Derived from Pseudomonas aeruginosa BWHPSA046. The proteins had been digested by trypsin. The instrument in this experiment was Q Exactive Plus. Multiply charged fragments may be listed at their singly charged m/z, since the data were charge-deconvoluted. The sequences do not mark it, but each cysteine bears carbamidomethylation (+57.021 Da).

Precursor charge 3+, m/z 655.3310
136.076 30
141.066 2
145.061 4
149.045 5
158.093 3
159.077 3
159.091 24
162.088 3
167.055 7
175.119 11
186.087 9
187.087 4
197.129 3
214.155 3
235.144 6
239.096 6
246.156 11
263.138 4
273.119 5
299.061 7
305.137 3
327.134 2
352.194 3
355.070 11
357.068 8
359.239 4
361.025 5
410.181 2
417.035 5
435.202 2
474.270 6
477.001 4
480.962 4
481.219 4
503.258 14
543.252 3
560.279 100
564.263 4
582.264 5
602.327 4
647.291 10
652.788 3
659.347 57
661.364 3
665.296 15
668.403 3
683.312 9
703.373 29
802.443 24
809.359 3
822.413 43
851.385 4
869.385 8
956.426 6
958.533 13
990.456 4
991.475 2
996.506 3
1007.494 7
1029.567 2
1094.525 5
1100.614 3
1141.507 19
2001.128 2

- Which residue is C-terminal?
  That is arginine (R).

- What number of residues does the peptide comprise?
  The peptide has 19 residues.

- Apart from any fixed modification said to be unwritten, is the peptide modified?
  No, none.

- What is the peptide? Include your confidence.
  ANDTEYGLAAGVVTQDLAR
Match confidence: 99%

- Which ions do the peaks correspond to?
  {"y1": 175.119, "y2": 246.156, "y3": 359.239, "y4": 474.270, "y5": 602.327, "y6": 703.373, "y6++": 352.194, "y7": 802.443, "y9": 958.533, "y10": 1029.567, "y11": 1100.614, "b2": 186.087, "a2": 158.093, "a3": 273.119, "immonium Y": 136.076}

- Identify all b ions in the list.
  b2.

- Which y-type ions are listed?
  y1, y2, y3, y4, y5, y6, y7, y9, y10 and y11.

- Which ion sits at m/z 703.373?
  That's y6 at m/z 703.373, in other words the last 6 residues (TQDLAR), charge 1+.

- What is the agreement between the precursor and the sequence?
  Expected m/z 655.3288; deviation +3.3 ppm.